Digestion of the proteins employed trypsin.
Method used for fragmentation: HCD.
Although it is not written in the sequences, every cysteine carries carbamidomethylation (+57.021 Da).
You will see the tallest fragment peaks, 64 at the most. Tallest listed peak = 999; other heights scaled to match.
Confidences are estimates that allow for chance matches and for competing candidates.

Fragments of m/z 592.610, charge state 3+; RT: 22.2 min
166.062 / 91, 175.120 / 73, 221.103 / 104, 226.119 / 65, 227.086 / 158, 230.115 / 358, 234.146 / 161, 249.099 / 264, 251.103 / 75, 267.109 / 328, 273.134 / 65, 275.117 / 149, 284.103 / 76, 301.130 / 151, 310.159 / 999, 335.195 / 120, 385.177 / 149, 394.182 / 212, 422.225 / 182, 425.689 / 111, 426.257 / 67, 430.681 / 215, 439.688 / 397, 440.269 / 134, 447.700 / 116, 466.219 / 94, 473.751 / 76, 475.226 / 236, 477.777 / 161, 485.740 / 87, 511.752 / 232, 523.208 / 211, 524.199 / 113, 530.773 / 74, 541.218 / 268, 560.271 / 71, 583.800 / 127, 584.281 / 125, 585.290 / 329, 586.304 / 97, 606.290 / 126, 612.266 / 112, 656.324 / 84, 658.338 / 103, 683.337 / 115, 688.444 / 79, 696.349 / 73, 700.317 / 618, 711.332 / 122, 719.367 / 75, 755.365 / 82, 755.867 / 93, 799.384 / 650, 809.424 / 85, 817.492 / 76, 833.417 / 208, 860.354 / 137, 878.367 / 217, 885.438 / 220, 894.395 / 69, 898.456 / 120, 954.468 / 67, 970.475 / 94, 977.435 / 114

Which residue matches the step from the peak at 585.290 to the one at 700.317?
Delta = 115.027; match: aspartate (D) (residue mass 115.027).

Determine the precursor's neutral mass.
1774.808 Da, calculated as (m/z − 1.00728) × 3.

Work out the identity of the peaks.
234.146 is y(2) +SK, 335.195 is y(3) +T, 422.225 is y(4) +S, 585.290 is y(5) +Y, 700.317 is y(6) +D, 799.384 is y(7) +V, 898.456 is y(8) +V, 755.365 is y(11)++ +PCK[+226.0776], 267.109 is b(2) +EH, 524.199 is b(4) +PC, 878.367 is b(5) +K[+226.0776], 439.688 is b(5)++, 977.435 is b(6) +V, 249.099 is b(2)-H2O, 860.354 is b(5)-H2O, 430.681 is b(5)-H2O++, 612.266 is internal PCK[+226.0776], 711.332 is internal PCK[+226.0776]V, 755.867 is y(11)++ iso1

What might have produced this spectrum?
EHPCK[+226.0776]VVDYSTSK (highly likely)

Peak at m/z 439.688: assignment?
Identity of m/z 439.688: b(5)++ - the first 5 residues (EHPCK), charge 2+.